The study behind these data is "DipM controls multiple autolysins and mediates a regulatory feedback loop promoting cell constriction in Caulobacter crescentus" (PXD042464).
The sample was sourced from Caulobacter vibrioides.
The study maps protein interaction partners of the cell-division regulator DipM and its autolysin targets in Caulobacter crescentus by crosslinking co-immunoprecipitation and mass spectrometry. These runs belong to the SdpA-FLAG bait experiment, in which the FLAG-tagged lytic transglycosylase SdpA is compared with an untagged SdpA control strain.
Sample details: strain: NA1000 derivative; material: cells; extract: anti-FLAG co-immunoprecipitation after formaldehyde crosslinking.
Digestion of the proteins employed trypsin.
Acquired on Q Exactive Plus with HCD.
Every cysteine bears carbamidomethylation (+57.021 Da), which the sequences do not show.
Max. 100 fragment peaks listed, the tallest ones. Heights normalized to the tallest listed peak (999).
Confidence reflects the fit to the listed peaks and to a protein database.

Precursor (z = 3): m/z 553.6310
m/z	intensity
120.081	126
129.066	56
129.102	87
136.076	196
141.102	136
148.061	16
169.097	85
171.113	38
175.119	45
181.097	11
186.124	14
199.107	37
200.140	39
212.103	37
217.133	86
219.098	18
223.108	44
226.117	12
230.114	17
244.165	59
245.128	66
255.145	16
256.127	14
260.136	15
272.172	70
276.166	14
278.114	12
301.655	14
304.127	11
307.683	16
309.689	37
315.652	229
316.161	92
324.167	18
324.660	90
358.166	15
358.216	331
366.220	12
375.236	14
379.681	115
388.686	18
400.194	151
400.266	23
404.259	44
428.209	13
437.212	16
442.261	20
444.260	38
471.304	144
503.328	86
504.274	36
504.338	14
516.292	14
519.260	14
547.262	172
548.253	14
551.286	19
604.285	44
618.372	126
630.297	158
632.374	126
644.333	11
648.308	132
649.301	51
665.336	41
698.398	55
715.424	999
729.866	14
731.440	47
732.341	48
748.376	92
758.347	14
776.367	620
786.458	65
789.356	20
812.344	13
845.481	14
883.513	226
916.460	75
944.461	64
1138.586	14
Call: RQDFTQPAPFAKPR
Est. probability: 0.99
Alternatives: none found
Formula: C75H115N23O20; Calculated mass: 1657.8689 Da; Mass error: +1.4 ppm; Intensity explained: 76%; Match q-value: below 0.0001; Species: Caulobacter vibrioides; Observed mass: 1657.871 Da
Explained peaks: 715.42 is y6, 776.37 is b6, 358.22 is y6²⁺, 315.65 is b5-H2O²⁺, 883.51 is y8, 547.26 is b4, 630.30 is b5-H2O, 400.19 is b3, 471.30 is y4, 141.10 is int(PA-CO), 648.31 is b5, 618.37 is y5, 120.08 is immonium F, 379.68 is b6-H2O²⁺, 748.38 is a6, 324.66 is b5²⁺, 217.13 is int(PF-CO), 169.10 is int(PA), 916.46 is a8, 272.17 is y2, 245.13 is int(PF), 786.46 is y7, 944.46 is b8, 698.40 is y6-NH3, 175.12 is y1, 200.14 is int(AK), 444.26 is int(PFAK), 212.10 is int(TQ-H2O), 309.69 is y5²⁺, 400.27 is y3, 442.26 is y8²⁺, 388.69 is b6²⁺, 230.11 is int(TQ), 437.21 is b7²⁺, 255.15 is y2-NH3, 428.21 is b7-H2O²⁺, 226.12 is int(QP)